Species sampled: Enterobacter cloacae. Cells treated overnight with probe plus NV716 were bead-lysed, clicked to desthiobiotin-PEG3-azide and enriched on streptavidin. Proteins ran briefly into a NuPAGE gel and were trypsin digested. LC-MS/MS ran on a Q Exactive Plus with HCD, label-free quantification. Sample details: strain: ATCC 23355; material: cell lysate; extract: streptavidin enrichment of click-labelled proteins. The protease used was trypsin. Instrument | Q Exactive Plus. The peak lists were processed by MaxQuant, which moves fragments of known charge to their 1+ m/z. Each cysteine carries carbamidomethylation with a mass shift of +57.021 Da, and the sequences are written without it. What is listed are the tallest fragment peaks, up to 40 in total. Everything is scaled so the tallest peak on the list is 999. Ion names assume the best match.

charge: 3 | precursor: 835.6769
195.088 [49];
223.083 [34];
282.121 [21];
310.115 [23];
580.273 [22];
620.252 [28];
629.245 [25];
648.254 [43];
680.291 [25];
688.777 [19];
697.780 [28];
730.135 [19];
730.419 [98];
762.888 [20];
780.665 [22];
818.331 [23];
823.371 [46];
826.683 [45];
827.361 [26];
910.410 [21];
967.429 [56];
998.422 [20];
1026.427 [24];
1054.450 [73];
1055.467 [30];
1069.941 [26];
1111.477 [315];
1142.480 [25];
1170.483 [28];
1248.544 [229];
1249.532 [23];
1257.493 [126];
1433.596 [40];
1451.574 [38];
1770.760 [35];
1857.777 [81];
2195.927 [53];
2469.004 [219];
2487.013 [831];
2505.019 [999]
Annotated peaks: 580.273: y6 | 823.371: y8 +GW | 910.410: y9 +S | 967.429: y10 +G | 1054.450: y11 +S | 1111.477: y12 +G | 1248.544: y13 +H | 1433.596: y15 +GQ | 1770.760: y18 +SSY | 1857.777: y19 +S | 1026.427: y21²⁺ +GH | 1069.941: y22²⁺ +S | 2195.927: y23 +G | 1170.483: y25²⁺ +GS | 780.665: y25³⁺ | 223.083: b2 +(+27.99)-HG | 310.115: b3 +S | 648.254: b7 | 1257.493: b13 | 629.245: b13²⁺ | 697.780: b14²⁺ +H | 1451.574: b15 +G | 680.291: y14-NH3²⁺ | 620.252: b13-H2O²⁺ | 688.777: b14-H2O²⁺ | 195.088: a2 | 282.121: a3 | 2505.019: p
Interpretation: (+27.99)-HGSGSGHSSSYGQHGSGSGWSSSSGR [medium, 70%]; or HGS(+27.99)GSGHSSSYGQHGSGSGWSSSSGR [very low, 15%]; or other [very low, 15%]
The fragments leave the site open.
From protein: Hornerin (HRNR, Q86YZ3)
Species: Homo sapiens